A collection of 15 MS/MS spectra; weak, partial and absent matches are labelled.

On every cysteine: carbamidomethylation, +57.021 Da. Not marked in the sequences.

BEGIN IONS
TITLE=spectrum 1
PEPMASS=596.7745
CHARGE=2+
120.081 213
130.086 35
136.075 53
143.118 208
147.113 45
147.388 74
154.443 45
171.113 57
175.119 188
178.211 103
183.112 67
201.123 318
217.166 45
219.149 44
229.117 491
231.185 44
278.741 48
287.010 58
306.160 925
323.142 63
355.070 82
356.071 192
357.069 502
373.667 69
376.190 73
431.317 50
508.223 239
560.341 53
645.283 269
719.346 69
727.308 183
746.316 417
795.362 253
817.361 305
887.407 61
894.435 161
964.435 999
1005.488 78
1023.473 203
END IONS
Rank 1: not identified

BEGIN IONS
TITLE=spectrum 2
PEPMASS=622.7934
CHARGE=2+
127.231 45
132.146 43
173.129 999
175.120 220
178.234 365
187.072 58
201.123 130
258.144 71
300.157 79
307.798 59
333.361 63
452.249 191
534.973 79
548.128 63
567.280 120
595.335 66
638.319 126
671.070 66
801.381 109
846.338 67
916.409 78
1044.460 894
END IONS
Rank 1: no confident match

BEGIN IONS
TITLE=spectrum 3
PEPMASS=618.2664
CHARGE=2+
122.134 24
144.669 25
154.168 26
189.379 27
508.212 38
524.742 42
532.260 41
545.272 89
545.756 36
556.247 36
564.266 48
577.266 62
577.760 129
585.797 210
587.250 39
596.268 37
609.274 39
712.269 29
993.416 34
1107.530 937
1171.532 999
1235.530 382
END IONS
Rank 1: no confident match

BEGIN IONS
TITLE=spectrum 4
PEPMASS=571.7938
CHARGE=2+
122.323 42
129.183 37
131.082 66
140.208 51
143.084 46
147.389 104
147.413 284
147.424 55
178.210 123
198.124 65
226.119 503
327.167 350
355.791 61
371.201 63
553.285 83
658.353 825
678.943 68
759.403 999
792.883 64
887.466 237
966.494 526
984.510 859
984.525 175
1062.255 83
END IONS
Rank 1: SAPQTPSLGER
Confidence in the match: high, 90%
Matched peaks:
  131.082 a2
  198.124 int. PQ-CO
  226.119 int. PQ
  327.167 int. PQT
  371.201 y7-H2O 2+
  658.353 y6
  759.403 y7
  887.466 y8
  966.494 y9-H2O
  984.510 y9

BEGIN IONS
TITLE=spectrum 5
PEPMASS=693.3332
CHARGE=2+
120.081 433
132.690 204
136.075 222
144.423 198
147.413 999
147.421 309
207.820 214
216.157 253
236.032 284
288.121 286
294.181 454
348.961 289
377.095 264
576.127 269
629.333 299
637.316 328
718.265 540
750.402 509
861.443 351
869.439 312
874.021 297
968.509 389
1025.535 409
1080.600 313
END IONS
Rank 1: SSGEFQIDLDFK
Confidence in the match: high, 90%
Matched peaks:
  120.081 immonium F
  294.181 y2
  637.316 y5
  750.402 y6
  861.443 y7-NH3
  1025.535 y8

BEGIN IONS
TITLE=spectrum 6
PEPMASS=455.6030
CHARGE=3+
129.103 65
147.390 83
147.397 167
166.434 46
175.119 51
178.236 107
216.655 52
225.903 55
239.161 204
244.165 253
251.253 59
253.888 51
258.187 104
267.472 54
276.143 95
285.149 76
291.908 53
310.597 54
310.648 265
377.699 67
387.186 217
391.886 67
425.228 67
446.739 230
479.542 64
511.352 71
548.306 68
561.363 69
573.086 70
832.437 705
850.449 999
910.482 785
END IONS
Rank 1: no reliable match

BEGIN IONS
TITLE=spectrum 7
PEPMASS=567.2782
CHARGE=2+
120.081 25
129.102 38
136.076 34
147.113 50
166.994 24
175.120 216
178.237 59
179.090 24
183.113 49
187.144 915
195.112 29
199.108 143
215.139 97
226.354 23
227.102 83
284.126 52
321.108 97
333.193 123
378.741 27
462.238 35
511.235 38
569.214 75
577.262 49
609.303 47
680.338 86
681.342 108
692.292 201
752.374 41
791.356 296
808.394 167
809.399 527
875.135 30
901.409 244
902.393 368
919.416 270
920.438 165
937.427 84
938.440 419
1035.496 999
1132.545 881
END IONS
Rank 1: TIQVDDEWK
Confidence in the match: very high, 99%
Matched peaks:
  129.102 y1-H2O
  147.113 y1
  187.144 a2
  215.139 b2
  333.193 y2
  462.238 y3
  577.262 y4
  692.292 y5
  791.356 y6
  901.409 y7-H2O
  902.393 y7-NH3
  919.416 y7

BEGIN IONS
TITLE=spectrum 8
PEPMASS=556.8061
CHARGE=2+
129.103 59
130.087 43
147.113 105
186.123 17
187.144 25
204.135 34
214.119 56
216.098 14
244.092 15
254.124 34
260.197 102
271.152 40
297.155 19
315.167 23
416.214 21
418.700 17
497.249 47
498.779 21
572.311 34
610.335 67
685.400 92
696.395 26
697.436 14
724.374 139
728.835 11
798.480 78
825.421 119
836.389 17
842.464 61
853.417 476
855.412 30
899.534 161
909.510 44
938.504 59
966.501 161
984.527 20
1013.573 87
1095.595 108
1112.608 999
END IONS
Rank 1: NRPEINELK
Confidence in the match: high, 95%
Matched peaks:
  129.103 y1-H2O
  130.087 y1-NH3
  147.113 y1
  216.098 int. NE-CO
  244.092 int. NE
  254.124 b2-NH3
  260.197 y2
  271.152 b2
  297.155 b5-NH3 2+
  418.700 b7-NH3 2+
  497.249 b4
  610.335 b5
  724.374 b6
  825.421 a7
  836.389 b7-NH3
  842.464 y7
  853.417 b7
  938.504 a8
  966.501 b8
  1112.608 precursor

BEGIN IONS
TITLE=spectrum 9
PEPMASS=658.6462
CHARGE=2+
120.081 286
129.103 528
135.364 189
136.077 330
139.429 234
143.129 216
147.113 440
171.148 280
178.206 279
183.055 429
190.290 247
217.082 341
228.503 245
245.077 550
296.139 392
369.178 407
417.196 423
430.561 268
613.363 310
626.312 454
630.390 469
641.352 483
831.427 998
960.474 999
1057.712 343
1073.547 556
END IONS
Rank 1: no peptide assigned

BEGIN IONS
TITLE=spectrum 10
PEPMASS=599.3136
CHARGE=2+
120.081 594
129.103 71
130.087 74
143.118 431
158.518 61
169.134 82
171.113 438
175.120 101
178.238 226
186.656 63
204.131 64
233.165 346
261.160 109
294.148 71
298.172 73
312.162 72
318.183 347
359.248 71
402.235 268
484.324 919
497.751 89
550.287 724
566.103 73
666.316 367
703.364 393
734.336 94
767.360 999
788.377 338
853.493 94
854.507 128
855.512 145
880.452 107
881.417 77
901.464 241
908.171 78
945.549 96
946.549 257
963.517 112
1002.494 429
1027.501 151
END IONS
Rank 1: none found

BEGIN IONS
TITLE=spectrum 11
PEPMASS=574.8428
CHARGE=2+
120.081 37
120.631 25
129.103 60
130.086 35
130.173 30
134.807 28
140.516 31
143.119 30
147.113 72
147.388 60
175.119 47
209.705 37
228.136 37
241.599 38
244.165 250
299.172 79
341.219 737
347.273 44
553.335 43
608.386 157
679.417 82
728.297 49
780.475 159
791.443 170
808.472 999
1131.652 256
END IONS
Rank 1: IASPTAFVSKK
Confidence in the match: very low, 25%
Matched peaks:
  120.081 immonium F
  129.103 y1-H2O
  130.086 y1-NH3
  147.113 y1
  244.165 a3
  608.386 y5
  679.417 y6
  780.475 y7

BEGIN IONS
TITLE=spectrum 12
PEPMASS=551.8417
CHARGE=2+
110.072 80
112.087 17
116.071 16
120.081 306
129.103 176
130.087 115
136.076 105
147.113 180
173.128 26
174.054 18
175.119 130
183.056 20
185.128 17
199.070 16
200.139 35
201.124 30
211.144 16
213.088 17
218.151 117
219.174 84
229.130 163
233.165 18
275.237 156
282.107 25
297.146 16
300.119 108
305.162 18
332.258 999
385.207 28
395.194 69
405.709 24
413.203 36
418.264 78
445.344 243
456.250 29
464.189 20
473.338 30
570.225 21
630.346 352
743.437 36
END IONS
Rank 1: none found

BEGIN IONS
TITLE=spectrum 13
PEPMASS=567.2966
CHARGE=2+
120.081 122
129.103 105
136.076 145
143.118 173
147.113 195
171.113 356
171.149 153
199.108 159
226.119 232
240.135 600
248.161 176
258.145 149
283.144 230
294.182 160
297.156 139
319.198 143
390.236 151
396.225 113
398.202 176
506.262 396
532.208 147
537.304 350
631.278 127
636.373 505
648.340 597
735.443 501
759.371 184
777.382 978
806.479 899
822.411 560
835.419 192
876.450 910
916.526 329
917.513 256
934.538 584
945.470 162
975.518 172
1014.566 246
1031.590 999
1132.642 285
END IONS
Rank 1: AVQTLDPDFK
Confidence in the match: high, 85%
Matched peaks:
  120.081 immonium F
  129.103 y1-H2O
  143.118 a2
  147.113 y1
  171.113 b2
  294.182 y2
  506.262 y4
  835.419 y7
  945.470 y8-H2O

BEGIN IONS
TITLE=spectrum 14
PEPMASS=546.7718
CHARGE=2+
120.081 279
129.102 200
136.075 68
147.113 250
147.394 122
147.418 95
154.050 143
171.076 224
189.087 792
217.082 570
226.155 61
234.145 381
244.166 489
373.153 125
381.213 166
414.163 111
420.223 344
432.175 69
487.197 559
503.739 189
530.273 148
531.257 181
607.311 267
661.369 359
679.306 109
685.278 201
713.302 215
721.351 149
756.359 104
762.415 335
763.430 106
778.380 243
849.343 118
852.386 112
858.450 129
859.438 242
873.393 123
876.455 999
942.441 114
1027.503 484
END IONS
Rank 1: SENTIQWSK
Confidence in the match: high, 95%
Matched peaks:
  129.102 y1-H2O
  147.113 y1
  189.087 a2
  217.082 b2
  234.145 y2
  414.163 b4-H2O
  420.223 y3
  432.175 b4
  530.273 y4-H2O
  531.257 y4-NH3
  661.369 y5
  762.415 y6
  858.450 y7-H2O
  859.438 y7-NH3
  876.455 y7

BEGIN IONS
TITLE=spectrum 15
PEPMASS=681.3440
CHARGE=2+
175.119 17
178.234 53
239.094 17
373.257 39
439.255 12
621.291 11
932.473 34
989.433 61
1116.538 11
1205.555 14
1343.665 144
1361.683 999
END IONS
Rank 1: RGSEPYSPDVVR
Confidence in the match: high, 85%
Matched peaks:
  175.119 y1
  373.257 y3
  932.473 y8
  989.433 b9
  1361.683 precursor

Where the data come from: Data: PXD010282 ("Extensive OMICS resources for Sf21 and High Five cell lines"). The study covers Spodoptera frugiperda and Trichoplusia ni. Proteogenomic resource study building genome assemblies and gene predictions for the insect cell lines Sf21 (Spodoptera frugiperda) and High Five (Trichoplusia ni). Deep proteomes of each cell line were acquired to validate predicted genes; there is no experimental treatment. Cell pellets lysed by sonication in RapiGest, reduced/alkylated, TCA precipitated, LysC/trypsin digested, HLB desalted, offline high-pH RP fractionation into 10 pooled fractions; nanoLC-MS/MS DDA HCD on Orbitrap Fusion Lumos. Enzyme: trypsin. Processing: isotope clusters collapsed and converted to charge 1; other peaks left as measured.